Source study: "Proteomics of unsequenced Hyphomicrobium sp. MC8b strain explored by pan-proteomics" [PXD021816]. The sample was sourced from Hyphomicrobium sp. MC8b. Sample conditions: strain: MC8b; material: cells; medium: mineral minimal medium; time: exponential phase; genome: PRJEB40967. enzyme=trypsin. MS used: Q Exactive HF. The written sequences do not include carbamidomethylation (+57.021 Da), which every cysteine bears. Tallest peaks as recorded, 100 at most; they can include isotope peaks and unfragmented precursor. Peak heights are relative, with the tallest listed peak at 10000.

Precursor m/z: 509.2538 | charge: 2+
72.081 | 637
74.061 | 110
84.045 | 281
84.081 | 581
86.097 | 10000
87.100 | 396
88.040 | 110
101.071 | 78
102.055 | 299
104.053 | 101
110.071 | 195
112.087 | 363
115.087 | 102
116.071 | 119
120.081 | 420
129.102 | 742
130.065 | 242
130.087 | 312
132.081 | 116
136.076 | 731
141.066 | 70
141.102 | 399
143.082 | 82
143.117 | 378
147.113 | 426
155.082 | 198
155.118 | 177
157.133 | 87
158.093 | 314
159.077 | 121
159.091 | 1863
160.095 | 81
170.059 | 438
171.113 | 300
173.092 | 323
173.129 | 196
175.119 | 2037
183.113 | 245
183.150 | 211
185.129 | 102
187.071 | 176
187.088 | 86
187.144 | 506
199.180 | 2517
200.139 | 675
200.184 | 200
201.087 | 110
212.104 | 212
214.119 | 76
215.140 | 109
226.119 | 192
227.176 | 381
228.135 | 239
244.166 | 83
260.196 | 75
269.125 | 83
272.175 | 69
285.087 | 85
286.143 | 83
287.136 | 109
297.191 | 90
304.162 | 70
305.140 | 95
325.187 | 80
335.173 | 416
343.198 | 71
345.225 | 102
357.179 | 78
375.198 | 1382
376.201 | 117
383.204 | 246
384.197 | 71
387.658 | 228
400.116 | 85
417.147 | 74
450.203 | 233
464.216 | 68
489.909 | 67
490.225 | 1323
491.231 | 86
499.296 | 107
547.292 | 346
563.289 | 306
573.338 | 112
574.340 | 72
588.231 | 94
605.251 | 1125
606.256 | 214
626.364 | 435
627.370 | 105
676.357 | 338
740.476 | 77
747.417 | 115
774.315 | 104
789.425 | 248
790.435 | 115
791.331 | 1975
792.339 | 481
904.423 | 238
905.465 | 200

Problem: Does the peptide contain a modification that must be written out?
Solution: No, none.

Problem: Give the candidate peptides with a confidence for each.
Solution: LLWDDAER - 99%

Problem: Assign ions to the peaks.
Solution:
imm. E-H2O 84.045
imm. L/I 86.097
imm. L/I isotope 87.100
imm. D 88.040
imm. E 102.055
imm. R-NH3 112.087
y(1)-NH3 158.093
internal-DA-CO 159.077
imm. W 159.091
imm. W isotope 160.095
internal-AE-CO 173.092
y(1) 175.119
internal-DA 187.071
a(2) 199.180
a(2) isotope 200.184
internal-AE 201.087
b(2) 227.176
y(2)-NH3 287.136
y(2) 304.162
y(3) 375.198
y(3) isotope 376.201
y(6)-NH3²⁺ 387.658
y(4) 490.225
y(4) isotope 491.231
y(5)-NH3 588.231
y(5) 605.251
y(5) isotope 606.256
y(6) 791.331
y(6) isotope 792.339
y(7) 904.423

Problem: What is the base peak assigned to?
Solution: The peak at m/z 86.097 belongs to imm. L/I, i.e. the immonium ion of leucine or isoleucine.

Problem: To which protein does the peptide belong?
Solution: 2-oxoglutarate dehydrogenase E1 component (SAMN04488557_3219, A0A1I7NSH7, Hyphomicrobium facile), residues 846 to 853; it is shared, with other genes numbering 1.

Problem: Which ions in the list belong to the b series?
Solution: b2.

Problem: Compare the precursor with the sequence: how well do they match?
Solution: With a calculated m/z of 509.2536, the error comes to +0.3 ppm.